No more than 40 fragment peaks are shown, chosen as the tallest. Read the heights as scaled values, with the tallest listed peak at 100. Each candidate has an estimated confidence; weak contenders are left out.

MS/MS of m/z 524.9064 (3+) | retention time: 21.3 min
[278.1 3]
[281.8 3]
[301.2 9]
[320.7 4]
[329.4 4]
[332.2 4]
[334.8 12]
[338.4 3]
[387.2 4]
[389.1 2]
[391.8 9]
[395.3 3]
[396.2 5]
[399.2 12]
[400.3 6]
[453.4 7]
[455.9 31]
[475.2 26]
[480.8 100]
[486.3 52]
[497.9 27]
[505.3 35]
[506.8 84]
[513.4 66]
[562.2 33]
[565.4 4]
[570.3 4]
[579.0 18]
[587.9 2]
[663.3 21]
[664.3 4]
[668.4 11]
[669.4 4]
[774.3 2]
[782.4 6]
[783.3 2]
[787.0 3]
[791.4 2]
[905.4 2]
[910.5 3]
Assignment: [TMT6plex]-QFYNQTYGS[Phospho]R [good]
Modified residues: a TMT 6/10/11-plex tag on the N-terminus and phosphorylation on S9; Chemical formula: C64[13C]4H99N17[15N]O23P; Error: +0.1 ppm; Explained intensity: 38%; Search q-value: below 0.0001; Source protein: OTU domain-containing protein 4 (OTUD4, Q01804); Protein positions: 1041-1050; Protein's organism: Homo sapiens; Precursor neutral mass: 1571.697 Da
Peak annotations: 399.2 y3+ | 562.2 y4+ | 281.8 y4++ | 663.3 y5+ | 332.2 y5++ | 791.4 y6+ | 396.2 y6++ | 905.4 y7+ | 453.4 y7++ | 505.3 b2+ | 668.4 b3+ | 334.8 b3++ | 782.4 b4+ | 391.8 b4++ | 910.5 b5+ | 455.9 b5++ | 587.9 b7++ | 301.2 y3-H3PO4+ | 565.4 y5-H3PO4+ | 774.3 y6-NH3+ | 579.0 b7-H2O++ | 664.3 y5+ 13C | 669.4 b3+ 13C | 783.3 b4+ 13C

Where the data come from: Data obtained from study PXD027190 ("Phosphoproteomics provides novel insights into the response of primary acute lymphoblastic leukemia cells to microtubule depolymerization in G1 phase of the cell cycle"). The biological source of the sample is Homo sapiens. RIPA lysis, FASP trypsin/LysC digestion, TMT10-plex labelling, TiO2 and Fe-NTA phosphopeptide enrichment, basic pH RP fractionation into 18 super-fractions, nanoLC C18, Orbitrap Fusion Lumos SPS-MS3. Sample details: strain: ALL-5 primary acute lymphoblastic leukemia cells; material: cells (G1 phase, elutriated); health: acute lymphoblastic leukemia; medium: Iscove's Modified Dulbecco's Medium with supplements; extract: phosphopeptide enriched (TiO2 and Fe-NTA). The enzyme used for digestion was trypsin. Mass spectrometer: Orbitrap Fusion Lumos. MS2 resolution: low (0.5 m/z tolerance).